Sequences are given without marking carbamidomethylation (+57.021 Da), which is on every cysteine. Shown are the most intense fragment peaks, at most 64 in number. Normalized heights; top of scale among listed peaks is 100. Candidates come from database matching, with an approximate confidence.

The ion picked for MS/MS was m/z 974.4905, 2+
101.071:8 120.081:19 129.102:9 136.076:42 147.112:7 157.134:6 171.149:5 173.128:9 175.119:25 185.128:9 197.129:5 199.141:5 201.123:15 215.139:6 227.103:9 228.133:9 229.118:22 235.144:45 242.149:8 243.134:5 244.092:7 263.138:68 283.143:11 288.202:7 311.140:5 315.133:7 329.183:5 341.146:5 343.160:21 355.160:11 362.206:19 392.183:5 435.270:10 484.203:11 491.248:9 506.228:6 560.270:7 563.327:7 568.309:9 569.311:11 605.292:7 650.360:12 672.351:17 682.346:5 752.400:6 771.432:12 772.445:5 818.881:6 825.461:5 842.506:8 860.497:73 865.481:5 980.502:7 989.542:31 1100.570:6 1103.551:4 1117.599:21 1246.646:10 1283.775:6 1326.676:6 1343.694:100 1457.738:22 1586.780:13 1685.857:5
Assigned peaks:
ion	m/z
y(1) +R	175.119
y(2) +L	288.202
y(3) +F	435.270
y(4) +Q	563.327
y(5) +S	650.360
y(7) +PL	860.497
y(8) +E	989.542
y(9) +Q	1117.599
y(10) +E	1246.646
y(11) +P	1343.694
y(11)^2+	672.351
y(12) +N	1457.738
y(13) +Q[Deamidated]	1586.780
y(14) +V	1685.857
b(2) +YV	263.138
b(3) +V	362.206
b(4) +Q[Deamidated]	491.248
b(5) +N	605.292
y(9)-NH3	1100.570
y(11)-NH3	1326.676
a(2)	235.144
LS-CO internal	173.128
LS internal	201.123
PE internal	227.103
VQ[Deamidated] internal	229.118
Q[Deamidated]N internal	244.092
LSQ internal	329.183
Q[Deamidated]NP internal	341.146
VQ[Deamidated]N internal	343.160
PEQ internal	355.160
PEQE internal	484.203
immonium Q	101.071
immonium F	120.081
immonium Y	136.076
Top candidate: YVVQ[Deamidated]NPEQEPLSQFLR
Conf.: very high, 99%
Close rivals: -
Precursor mass error: -3.8 ppm | Explained intensity: 78% | Protein match: Protein POF1B (POF1B, Q8WVV4) | Residues: 139-154 | Species: Homo sapiens | Neutral mass: 1946.966 Da

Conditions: The sample was sourced from Homo sapiens. The sample: material: saliva; clinical group: healthy; fraction: 8. The digestion used trypsin. Note that fragmentation was by HCD.